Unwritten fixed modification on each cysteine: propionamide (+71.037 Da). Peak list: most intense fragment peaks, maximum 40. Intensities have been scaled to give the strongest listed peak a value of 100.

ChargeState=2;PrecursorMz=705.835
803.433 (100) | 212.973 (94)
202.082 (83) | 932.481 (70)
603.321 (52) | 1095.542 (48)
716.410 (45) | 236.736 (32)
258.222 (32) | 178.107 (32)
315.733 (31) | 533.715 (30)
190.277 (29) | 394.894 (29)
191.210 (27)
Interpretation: NSNYESIQQTAR
Posterior probability: 99%
PTMs: none
Chemical formula: C57H91N19O23
Calculated mass: 1409.6535 Da
Explained intensity: 54%
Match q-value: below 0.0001
Protein match: Protein phosphatase (PPTC7, E1BEW5)
Residues: 246-257
Neutral mass: 1409.655 Da
Matched peaks:
202.082: b2
603.321: y5
716.410: y6
803.433: y7
932.481: y8
1095.542: y9

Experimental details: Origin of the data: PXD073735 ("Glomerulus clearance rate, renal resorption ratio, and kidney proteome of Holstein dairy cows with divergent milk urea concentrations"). Sampled organism(s): Bos taurus. Recorded for this sample: strain: German Holstein; material: kidney cortex and medulla; medium: total mixed ration, 15% crude protein. Digest: trypsin. Acquired on Q Exactive HF.